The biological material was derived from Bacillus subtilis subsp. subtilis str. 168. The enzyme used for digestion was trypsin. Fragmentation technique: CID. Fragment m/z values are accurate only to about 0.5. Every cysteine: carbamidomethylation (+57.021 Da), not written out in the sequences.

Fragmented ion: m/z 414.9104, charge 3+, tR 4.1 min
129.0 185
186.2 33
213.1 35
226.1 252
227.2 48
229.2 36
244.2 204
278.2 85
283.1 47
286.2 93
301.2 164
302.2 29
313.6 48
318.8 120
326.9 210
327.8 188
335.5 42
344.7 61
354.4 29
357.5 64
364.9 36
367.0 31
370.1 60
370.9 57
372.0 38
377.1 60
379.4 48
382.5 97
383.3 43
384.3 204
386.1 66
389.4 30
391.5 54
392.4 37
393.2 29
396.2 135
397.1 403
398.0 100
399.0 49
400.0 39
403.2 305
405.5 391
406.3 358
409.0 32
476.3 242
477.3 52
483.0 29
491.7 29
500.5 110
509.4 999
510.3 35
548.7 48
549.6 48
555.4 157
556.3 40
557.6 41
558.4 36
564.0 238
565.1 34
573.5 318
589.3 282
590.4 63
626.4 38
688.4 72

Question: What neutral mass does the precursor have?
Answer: 1241.709 Da, from (m/z − 1.00728) × 3.

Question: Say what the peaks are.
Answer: 129.0 (y1-H2O); 226.1 (b2); 244.2 (y2-NH3); 278.2 (b6(2+)); 283.1 (b3); 318.8 (b7-H2O(2+)); 344.7 (y6(2+)); 382.5 (y11(3+)); 384.3 (b8(2+)); 476.3 (y4); 477.3 (y4+i); 500.5 (y10-H2O(2+)); 509.4 (y10(2+)); 555.4 (b6); 556.3 (b6+i); 573.5 (y11(2+)); 589.3 (y5); 590.4 (y5+i); 688.4 (y6)

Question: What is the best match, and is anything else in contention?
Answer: PKGSGKVLSQNK
P(correct): 99%

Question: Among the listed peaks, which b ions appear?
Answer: b2, b3, b6 and b8.

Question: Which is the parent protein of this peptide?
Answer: SsrA-binding protein (smpB, O32230), residues 2 to 13.